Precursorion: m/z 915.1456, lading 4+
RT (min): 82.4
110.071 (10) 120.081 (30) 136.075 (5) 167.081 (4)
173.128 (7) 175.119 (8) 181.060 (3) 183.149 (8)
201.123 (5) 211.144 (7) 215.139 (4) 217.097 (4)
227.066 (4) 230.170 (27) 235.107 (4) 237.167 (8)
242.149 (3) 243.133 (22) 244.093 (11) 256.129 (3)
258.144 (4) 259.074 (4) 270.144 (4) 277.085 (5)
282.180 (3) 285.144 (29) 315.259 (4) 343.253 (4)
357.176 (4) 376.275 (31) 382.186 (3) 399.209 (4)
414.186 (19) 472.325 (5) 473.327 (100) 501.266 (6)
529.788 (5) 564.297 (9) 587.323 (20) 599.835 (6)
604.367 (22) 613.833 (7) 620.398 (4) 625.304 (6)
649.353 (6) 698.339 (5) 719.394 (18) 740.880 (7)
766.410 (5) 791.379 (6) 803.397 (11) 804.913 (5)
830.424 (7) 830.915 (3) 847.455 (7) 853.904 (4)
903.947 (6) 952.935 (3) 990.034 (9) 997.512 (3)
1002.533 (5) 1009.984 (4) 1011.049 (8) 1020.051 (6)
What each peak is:
376.275,y1
473.327,y2
237.167,y2²⁺
604.367,y3
719.394,y4
847.455,y5
343.253,b1
587.323,b3
803.397,b5
529.788,b7²⁺
698.339,b10²⁺
830.424,y5-NH3
564.297,b8-H3PO4²⁺
613.833,b9-H3PO4²⁺
649.353,b10-H3PO4²⁺
853.904,b13-H3PO4²⁺
315.259,a1
173.128,SL-CO internal
201.123,SL internal
242.149,LQ internal
244.093,QD internal
259.074,EM[Oxidation]-H2O internal
277.085,EM[Oxidation] internal
357.176,LQD internal
120.081,imm(F)
230.170,intact tag
Call: [TMT6plex]-LEDSEVRS[Phospho]VAS[Phospho]NQSEM[Oxidation]EFS[Phospho]SLQDMPK[TMT6plex], probability 25%; alternatively [TMT6plex]-LEDSEVRS[Phospho]VAS[Phospho]NQS[Phospho]EM[Oxidation]EFSSLQDMPK[TMT6plex], probability 25%; alternatively [TMT6plex]-LEDSEVRS[Phospho]VAS[Phospho]NQSEM[Oxidation]EFSS[Phospho]LQDMPK[TMT6plex], probability 20%; alternatively [TMT6plex]-LEDSEVRS[Phospho]VASNQS[Phospho]EM[Oxidation]EFS[Phospho]SLQDMPK[TMT6plex], probability 10%
Neutral mass: 3656.553 Da

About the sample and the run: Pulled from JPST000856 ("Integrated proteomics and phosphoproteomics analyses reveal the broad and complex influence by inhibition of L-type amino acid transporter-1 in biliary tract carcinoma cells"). Sample organism: Homo sapiens. Four biliary tract cancer cell lines were treated with the LAT1-specific inhibitor JPH203 to examine changes in protein expression and phosphorylation signalling. Treated and control samples of each cell line were labelled with tandem mass tags and analysed as whole proteome and as IMAC-enriched phosphoproteome, each labelled set split into several fractions. Conditions of this sample: strain: KKU-100; material: biliary tract cancer cells; extract: IMAC phosphopeptide enrichment. Digestion was done with trypsin. Instrument for these spectra: Q Exactive.